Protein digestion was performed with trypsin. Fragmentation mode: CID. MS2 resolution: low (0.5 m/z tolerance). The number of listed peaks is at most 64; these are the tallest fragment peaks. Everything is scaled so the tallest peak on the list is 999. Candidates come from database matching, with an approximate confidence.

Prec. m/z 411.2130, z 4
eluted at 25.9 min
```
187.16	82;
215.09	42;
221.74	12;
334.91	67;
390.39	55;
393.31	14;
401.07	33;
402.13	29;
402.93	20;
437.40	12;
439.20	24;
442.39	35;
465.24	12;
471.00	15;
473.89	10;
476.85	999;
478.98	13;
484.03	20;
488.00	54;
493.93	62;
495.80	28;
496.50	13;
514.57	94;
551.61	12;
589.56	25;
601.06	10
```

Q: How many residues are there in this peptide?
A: Length: 14 residues.

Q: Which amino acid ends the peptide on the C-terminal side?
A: Arginine, R.

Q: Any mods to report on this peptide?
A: None to report.

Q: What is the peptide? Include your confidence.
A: TLIHNEEHPEPAVR [high, 99%]

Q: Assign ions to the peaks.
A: y12^3+ at 476.85, y13^3+ at 514.57, a2 at 187.16, y6^2+ at 334.91, b8^2+ at 488.00, b2 at 215.09, y4 at 442.39, y10^2+ at 589.56

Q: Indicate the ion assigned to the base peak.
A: For m/z 476.85, the assignment is y12^3+: the last 12 residues (IHNEEHPEPAVR), charge 3+.